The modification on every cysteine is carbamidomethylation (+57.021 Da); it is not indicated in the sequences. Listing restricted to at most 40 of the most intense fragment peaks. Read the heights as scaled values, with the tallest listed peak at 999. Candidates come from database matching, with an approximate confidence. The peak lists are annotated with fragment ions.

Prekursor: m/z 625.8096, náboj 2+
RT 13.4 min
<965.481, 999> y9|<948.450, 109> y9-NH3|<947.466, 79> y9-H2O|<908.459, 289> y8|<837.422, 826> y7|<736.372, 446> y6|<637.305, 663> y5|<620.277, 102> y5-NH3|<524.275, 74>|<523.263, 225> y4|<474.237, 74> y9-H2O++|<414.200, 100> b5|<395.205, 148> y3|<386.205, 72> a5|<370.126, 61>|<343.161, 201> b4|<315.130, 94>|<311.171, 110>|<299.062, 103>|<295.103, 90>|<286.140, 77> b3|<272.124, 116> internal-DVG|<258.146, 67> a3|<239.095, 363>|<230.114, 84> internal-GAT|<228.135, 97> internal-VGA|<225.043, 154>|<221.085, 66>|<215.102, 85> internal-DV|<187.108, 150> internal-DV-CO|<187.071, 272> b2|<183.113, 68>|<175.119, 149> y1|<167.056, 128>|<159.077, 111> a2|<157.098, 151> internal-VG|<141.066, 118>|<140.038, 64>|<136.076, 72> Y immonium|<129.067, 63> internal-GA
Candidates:
  ADVGATVNQGYR [0.99]
Backbone bonds with an ion: 9 of 11
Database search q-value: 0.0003

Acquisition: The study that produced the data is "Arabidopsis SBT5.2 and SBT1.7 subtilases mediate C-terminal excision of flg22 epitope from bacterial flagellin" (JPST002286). Experimental condition: organism: Arabidopsis thaliana; strain: Columbia; material: native 2D gel piece of submerged culture medium; genotype: wild type; medium: B5 liquid medium with 1% sucrose; extract: in-gel Lys-C/trypsin digest; in-gel activity: highest active spot. The protease used was trypsin. Data were collected with HCD fragmentation on Q Exactive.